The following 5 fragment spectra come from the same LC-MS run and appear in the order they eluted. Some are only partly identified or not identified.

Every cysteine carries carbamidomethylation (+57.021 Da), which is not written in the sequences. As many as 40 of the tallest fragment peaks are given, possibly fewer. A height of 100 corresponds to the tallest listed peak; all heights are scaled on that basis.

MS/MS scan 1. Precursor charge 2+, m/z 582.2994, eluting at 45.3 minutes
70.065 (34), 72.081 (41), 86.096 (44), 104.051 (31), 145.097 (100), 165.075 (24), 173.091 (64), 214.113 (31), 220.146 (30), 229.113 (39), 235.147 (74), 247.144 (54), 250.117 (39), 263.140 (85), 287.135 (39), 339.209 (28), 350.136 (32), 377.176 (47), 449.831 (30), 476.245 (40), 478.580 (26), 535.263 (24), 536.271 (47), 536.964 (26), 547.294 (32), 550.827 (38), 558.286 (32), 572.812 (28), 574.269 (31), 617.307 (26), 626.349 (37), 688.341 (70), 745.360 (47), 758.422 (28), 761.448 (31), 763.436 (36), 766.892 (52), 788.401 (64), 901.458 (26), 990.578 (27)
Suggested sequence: VYNVAGGIHAY
Conf.: weak
Ion assignments: 617.307 = y6; 688.341 = y7; 901.458 = y9; 263.140 = b2; 377.176 = b3; 476.245 = b4; 547.294 = b5; 235.147 = a2; 72.081 = V immonium; 86.096 = L/I immonium

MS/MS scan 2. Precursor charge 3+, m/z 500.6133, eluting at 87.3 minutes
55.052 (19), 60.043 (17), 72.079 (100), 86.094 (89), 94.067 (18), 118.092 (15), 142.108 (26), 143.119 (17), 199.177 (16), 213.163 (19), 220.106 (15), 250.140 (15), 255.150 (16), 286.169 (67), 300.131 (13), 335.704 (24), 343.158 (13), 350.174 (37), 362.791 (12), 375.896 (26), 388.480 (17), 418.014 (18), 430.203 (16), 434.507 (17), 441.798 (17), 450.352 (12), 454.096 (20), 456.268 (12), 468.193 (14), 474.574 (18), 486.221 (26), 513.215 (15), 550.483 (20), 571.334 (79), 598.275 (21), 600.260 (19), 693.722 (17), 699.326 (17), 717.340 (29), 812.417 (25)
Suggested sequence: SGGLDTSVIVPWLR
Conf.: weak
Ion assignments: 571.334 = y4; 286.169 = y4++; 335.704 = y5++; 717.340 = b8; 600.260 = b7-H2O; 699.326 = b8-H2O; 812.417 = b9-H2O; 60.043 = S immonium; 72.079 = V immonium; 86.094 = L/I immonium

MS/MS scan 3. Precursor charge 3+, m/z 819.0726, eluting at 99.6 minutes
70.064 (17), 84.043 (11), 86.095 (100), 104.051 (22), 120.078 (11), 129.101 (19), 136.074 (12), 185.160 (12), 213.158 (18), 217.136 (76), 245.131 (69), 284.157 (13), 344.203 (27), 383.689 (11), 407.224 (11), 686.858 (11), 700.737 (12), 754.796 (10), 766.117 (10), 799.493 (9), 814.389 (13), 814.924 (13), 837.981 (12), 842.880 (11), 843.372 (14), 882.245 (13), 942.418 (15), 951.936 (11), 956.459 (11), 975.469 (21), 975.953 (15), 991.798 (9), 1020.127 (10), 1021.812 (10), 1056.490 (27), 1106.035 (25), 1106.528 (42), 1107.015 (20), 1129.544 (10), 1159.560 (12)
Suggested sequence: MLVYQDLLSGDELLSDSFPYK, carrying a sodium ion in place of a proton (+21.982 Da) at an undetermined site
Conf.: very weak
Ion assignments: 407.224 = y3; 843.372 = y7; 956.459 = y8; 1056.490 = y18++; 1106.035 = y19++; 245.131 = b2; 344.203 = b3; 129.101 = y1-H2O; 217.136 = a2; 213.158 = internal LV; 70.064 = P immonium; 84.043 = E-H2O immonium; 86.095 = L/I immonium; 104.051 = M immonium; 120.078 = F immonium; 136.074 = Y immonium; 1106.528 = y19++ isotope

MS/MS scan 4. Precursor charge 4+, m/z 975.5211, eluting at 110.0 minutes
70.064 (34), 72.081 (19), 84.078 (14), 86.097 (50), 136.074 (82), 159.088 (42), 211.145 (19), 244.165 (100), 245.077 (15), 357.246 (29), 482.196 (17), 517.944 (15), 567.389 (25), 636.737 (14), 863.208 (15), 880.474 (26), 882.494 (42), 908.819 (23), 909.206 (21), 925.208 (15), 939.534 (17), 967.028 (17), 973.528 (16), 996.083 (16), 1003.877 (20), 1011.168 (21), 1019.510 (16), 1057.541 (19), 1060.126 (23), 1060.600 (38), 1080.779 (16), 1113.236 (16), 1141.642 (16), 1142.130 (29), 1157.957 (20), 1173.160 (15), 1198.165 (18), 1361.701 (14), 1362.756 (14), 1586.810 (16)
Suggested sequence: no peptide assigned

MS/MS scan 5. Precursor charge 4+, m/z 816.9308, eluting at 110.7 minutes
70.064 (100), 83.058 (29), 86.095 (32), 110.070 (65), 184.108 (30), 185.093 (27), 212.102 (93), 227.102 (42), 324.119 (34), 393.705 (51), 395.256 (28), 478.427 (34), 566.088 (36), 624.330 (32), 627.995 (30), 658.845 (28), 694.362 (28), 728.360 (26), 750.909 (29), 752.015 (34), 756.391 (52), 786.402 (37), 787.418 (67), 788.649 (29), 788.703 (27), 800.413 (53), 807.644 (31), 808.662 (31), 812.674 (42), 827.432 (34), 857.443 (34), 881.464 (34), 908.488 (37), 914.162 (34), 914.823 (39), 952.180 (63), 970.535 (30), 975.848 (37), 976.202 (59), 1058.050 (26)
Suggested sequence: not identified

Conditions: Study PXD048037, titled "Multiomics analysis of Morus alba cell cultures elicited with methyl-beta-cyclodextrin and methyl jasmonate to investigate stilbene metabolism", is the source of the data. organism=Morus alba. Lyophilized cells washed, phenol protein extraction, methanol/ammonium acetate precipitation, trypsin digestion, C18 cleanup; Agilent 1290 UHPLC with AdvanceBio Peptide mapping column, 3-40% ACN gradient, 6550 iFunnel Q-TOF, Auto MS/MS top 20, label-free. Recorded for this sample: material: suspension culture cells; extract: total protein, phenol extraction, tryptic digest; time: 24 h. Protease used: trypsin. Which instrument and fragmentation? 6550 iFunnel Q-TOF LC/MS and CID.